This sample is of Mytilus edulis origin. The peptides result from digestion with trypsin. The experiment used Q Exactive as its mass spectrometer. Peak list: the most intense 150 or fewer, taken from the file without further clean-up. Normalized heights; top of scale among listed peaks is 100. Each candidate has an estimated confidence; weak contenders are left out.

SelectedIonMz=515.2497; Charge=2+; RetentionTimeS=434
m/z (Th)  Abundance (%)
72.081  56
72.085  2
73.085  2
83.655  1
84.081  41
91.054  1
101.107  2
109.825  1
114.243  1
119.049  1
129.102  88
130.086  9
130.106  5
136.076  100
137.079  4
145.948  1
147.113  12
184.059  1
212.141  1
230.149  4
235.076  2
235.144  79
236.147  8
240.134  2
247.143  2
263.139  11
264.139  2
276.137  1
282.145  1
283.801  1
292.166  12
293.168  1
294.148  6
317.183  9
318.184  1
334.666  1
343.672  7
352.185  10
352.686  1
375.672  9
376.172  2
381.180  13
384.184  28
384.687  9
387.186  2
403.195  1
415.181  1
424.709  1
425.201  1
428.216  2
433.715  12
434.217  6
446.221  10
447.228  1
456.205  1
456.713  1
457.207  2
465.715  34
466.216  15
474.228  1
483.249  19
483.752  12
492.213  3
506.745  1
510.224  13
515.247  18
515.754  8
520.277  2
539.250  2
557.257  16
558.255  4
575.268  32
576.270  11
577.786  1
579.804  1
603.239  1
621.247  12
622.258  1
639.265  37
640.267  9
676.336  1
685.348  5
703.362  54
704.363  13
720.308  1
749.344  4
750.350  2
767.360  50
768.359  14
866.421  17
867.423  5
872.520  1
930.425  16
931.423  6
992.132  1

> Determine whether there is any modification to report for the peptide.
Yes, list oxidation on M7.

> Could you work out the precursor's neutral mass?
Computed: 1028.485 Da. Method: (m/z − 1.00728) × 2.

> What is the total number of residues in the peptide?
8 residues.

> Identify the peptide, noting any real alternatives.
VYKEESM(+15.99)K
ID confidence: 99%

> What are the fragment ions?
y(1) = 147.113; y(2) = 294.148; y(3) = 381.180; y(4) = 510.224; y(5) = 639.265; y(6) = 767.360; y(6)^2 = 384.184; y(7) = 930.425; y(7)^2 = 465.715; b(2) = 263.139; b(4) = 520.277; y(1)-H2O = 129.102; y(1)-NH3 = 130.086; y(2)-CH4SO = 230.149; y(2)-H2O = 276.137; y(3)-CH4SO = 317.183; y(4)-H2O = 492.213; y(5)-CH4SO = 575.268; y(6)-CH4SO = 703.362; y(6)-H2O = 749.344; y(6)-CH4SO^2 = 352.185; y(6)-NH3^2 = 375.672; y(7)-CH4SO = 866.421; y(7)-CH4SO^2 = 433.715; y(7)-H2O^2 = 456.713; y(7)-NH3^2 = 457.207; a(2) = 235.144; precursor-CH4SO^2 = 483.249; precursor^2 = 515.247; int. SM(+15.99) = 235.076; int. YK = 292.166; int. KEE = 387.186; imm V = 72.081; imm K-NH3 = 84.081; imm K = 101.107; imm Y = 136.076; imm V iso1 = 73.085; y(1)-H2O iso1 = 130.106; imm Y iso1 = 137.079; a(2) iso1 = 236.147; b(2) iso1 = 264.139; int. YK iso1 = 293.168; y(3)-CH4SO iso1 = 318.184; y(6)-CH4SO^2 iso1 = 352.686; y(6)-NH3^2 iso1 = 376.172; y(6)^2 iso1 = 384.687; y(7)-CH4SO^2 iso1 = 434.217; y(7)^2 iso1 = 466.216; precursor-CH4SO^2 iso1 = 483.752; y(5)-CH4SO iso1 = 576.270; y(5) iso1 = 640.267; y(6)-CH4SO iso1 = 704.363; y(6)-H2O iso1 = 750.350; y(6) iso1 = 768.359; y(7)-CH4SO iso1 = 867.423; y(7) iso1 = 931.423